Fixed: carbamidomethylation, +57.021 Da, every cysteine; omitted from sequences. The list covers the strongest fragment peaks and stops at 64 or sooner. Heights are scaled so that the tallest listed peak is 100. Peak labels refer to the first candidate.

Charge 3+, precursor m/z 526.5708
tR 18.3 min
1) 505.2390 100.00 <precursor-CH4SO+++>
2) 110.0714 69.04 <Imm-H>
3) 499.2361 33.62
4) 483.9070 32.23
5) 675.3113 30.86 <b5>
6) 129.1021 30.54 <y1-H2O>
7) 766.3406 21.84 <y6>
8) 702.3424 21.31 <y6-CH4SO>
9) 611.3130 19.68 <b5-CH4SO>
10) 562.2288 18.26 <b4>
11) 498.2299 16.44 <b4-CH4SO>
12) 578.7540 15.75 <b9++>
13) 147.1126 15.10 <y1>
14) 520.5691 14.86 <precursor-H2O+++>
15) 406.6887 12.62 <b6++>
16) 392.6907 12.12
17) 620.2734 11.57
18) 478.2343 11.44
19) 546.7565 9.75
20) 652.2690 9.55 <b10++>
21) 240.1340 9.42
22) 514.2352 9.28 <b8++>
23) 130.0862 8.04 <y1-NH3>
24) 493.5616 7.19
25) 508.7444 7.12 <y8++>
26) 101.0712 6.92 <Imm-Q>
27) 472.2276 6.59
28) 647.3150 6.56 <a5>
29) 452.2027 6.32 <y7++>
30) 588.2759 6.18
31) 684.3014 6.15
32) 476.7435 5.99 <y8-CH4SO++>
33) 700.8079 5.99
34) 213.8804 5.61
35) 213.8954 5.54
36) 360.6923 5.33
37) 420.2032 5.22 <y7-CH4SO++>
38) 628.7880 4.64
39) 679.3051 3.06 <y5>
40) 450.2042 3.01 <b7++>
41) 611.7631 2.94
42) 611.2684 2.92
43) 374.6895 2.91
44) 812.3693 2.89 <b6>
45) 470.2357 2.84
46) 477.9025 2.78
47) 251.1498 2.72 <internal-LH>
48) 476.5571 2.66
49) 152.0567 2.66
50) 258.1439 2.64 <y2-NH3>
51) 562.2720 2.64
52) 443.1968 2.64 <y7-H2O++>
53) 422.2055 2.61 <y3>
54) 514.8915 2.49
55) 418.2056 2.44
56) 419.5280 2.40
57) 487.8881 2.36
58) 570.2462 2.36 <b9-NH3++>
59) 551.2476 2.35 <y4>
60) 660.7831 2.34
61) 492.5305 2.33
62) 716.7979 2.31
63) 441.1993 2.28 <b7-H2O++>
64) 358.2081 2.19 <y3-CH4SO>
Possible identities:
  RM[+15.9949]EELHSQEM[+15.9949]QK: 0.99
Molecular formula: C62H104N20O24S2 | Calculated monoisotopic mass: 1576.6974 Da | Precursor mass error: -4.3 ppm | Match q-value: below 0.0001 | Source protein: Splicing factor, proline- and glutamine-rich (Sfpq, Q8VIJ6) | Location: 540-551 | Protein's organism: Mus musculus | Precursor neutral mass: 1576.691 Da | Stretches of unproven order: R1-E4

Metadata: Sample species: Mus musculus. Experimental condition: material: brain lysate; extract: RNA pulldown eluate (biotin elution). Protease: trypsin. What were the spectra measured on? Q Exactive HF.